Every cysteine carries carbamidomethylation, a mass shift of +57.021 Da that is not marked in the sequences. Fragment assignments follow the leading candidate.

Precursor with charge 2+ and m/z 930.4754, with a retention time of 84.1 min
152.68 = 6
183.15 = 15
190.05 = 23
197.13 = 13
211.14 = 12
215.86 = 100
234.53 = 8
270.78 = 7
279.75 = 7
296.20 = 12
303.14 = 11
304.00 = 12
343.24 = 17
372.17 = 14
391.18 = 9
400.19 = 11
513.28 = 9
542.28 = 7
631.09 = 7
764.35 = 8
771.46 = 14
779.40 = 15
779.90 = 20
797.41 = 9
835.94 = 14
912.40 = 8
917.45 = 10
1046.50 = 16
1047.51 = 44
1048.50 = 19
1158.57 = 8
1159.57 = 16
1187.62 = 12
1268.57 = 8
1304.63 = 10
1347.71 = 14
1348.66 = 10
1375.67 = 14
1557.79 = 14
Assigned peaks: 343.24 is y3+ +PVK | 917.45 is y8+ | 1046.50 is y9+ +E | 1159.57 is y10+ +I | 1557.79 is y14+ | 779.40 is y14++ | 835.94 is y15++ +L | 190.05 is b1+ +[Acetyl]-M[Oxidation] | 303.14 is b2+ +L | 400.19 is b3+ +P | 513.28 is b4+ +L | 1158.57 is b10+ | 779.90 is y14++ 13C
Peptide: [Acetyl]-M[Oxidation]LPLSTIESQETEPVK (confidence 90%)
Modifications: acetylation on the N-terminus and oxidation on M1
Calculated monoisotopic mass: 1858.9234 Da
Error: +6.9 ppm
Intensity explained: 32%
Bond coverage: 9 of 15
From protein: Artiodactyl-specific sub-telomeric protein (LOC508098, B3VNC2)
Protein positions: 1-16
Precursor neutral mass: 1858.936 Da

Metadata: Derived from Bos taurus. The sample: material: hypothalamic arcuate nucleus. Enzyme: trypsin. The peptide ions were fragmented by HCD; the mass spectrometer was Q Exactive HF.